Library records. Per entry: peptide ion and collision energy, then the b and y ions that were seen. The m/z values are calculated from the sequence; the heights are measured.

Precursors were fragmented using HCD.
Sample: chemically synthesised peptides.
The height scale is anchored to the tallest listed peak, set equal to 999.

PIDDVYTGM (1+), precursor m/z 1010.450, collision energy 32
Masse 150.058, Int. 20 <y_1>
Masse 207.080, Int. 20 <y_2>
Masse 211.144, Int. 150 <b_2>
Masse 326.171, Int. 280 <b_3>
Masse 441.198, Int. 999 <b_4>
Masse 471.191, Int. 20 <y_4>
Masse 540.266, Int. 310 <b_5>
Masse 703.330, Int. 100 <b_6>

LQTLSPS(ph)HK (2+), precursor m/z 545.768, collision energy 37
Masse 147.113, Int. 240 <y_1>
Masse 242.150, Int. 999 <b_2>
Masse 284.172, Int. 679 <y_2>
Masse 343.198, Int. 250 <b_3>
Masse 451.170, Int. 50 <y_3>
Masse 548.223, Int. 110 <y_4>
Masse 635.255, Int. 220 <y_5>
Masse 748.339, Int. 90 <y_6>
Masse 849.387, Int. 240 <y_7>

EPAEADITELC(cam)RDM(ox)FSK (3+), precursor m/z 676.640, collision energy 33
Masse 147.113, Int. 300 <y_1>
Masse 227.103, Int. 20 <b_2>
Masse 234.145, Int. 460 <y_2>
Masse 298.140, Int. 70 <b_3>
Masse 381.213, Int. 90 <y_3>
Masse 480.207, Int. 150 <y_7^2>
Masse 528.249, Int. 190 <y_4>
Masse 536.749, Int. 140 <y_8^2>
Masse 601.271, Int. 170 <y_9^2>
Masse 651.794, Int. 559 <y_10^2>
Masse 708.336, Int. 529 <y_11^2>
Masse 765.850, Int. 739 <y_12^2>
Masse 799.377, Int. 40 <y_6>
Masse 801.369, Int. 999 <y_13^2>
Masse 865.890, Int. 290 <y_14^2>
Masse 901.408, Int. 330 <y_15^2>
Masse 941.403, Int. 40 <b_16^2>
Masse 959.407, Int. 180 <y_7>
Masse 1072.491, Int. 160 <y_8>
Masse 1201.534, Int. 140 <y_9>
Masse 1302.582, Int. 190 <y_10>